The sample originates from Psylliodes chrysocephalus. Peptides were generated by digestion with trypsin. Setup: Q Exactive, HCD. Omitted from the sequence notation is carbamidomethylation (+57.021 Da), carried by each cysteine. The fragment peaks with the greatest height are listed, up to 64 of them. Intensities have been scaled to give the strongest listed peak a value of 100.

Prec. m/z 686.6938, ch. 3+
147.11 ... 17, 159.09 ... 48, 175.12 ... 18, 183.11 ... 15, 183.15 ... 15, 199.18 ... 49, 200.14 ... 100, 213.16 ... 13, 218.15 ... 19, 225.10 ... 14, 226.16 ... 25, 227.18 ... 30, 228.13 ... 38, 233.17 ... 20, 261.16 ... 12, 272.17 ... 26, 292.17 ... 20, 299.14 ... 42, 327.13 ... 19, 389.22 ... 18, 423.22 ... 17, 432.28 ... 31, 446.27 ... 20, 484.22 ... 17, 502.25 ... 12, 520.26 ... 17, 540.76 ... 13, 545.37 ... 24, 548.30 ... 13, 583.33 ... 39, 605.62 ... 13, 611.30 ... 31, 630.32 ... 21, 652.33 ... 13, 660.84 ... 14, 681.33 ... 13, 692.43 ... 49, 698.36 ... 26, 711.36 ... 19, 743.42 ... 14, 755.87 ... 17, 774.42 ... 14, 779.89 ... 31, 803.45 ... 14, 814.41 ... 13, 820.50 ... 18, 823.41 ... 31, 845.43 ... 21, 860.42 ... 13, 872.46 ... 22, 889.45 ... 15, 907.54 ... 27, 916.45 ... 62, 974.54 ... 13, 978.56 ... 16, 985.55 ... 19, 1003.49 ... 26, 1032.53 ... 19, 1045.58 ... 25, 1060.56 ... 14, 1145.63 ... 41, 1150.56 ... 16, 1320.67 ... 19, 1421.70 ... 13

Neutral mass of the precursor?
2057.060 Da, the result of (m/z minus 1.00728) times 3.

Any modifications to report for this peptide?
No, none to report.

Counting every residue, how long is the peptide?
Length: 18 residues.

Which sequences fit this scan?
LPKPWNNDDASQFITLAK
Confidence in the match: near certain, 99%
Other possibilities: nothing close

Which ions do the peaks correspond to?
  147.11 y1
  159.09 imm W
  183.15 a2
  200.14 y2-H2O
  218.15 y2
  432.28 y4
  540.76 b9++
  545.37 y5
  692.43 y6
  820.50 y7
  860.42 y15++
  978.56 y9

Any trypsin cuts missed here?
Zero missed sites.